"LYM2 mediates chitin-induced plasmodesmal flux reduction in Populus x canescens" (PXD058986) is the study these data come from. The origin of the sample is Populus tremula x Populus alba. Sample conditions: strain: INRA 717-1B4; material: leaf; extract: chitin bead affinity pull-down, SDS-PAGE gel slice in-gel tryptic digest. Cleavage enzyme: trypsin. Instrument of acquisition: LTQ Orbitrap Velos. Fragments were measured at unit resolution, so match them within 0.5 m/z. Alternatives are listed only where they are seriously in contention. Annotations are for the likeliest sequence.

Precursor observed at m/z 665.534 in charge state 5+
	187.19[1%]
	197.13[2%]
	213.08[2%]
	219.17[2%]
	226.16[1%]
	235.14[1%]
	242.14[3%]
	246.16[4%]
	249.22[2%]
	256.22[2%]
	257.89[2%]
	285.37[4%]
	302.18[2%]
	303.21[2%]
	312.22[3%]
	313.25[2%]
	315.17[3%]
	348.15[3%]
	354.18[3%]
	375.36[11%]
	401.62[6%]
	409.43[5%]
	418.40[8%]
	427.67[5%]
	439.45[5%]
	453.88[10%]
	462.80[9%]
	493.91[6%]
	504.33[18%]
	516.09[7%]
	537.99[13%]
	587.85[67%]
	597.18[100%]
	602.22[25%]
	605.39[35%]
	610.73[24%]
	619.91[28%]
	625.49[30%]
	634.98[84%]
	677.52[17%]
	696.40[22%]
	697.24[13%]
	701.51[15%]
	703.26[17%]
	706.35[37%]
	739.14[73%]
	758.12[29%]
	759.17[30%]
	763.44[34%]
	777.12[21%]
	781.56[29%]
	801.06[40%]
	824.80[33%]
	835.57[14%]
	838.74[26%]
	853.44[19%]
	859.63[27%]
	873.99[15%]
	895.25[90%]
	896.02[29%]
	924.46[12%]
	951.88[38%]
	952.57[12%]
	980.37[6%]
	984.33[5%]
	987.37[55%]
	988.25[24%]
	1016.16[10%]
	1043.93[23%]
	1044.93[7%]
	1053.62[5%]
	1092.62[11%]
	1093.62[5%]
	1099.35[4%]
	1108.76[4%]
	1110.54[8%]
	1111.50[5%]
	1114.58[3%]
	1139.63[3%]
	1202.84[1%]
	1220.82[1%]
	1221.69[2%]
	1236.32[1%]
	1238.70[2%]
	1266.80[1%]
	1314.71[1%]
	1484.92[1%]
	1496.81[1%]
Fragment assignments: 246.16: y2 +AR, 375.36: y3 +E, 504.33: y4 +E, 605.39: y5 +T, 706.35: y6 +T, 853.44: y7 +M(+15.99), 924.46: y8 +A, 462.80: y8²⁺, 1053.62: y9 +E, 1110.54: y10 +G, 256.22: b3 +LAA, 1139.63: b11, 781.56: b15²⁺, 838.74: b16²⁺ +N, 895.25: b17²⁺ +I, 597.18: b17³⁺, 951.88: b18²⁺ +L, 634.98: b18³⁺, 987.37: b19²⁺ +A, 739.14: b21³⁺ +LQ, 758.12: b22³⁺ +G, 801.06: b23³⁺ +E, 619.91: b12²⁺ or y11²⁺, 696.40: b20³⁺ or y19³⁺, 824.80: y15²⁺ or b24³⁺, 1043.93: b20²⁺ or y19²⁺, 1111.50: y10 M+1
ID: LAAPADHINVHVHEGNILALQGEAM(+15.99)TTEEAR
Estimated confidence: 99%
Competing matches: n/a
PTMs: oxidation on M25; Elemental formula: C141H227N43O48S; Bond coverage: 16 of 30; Precursor neutral mass: 3322.634 Da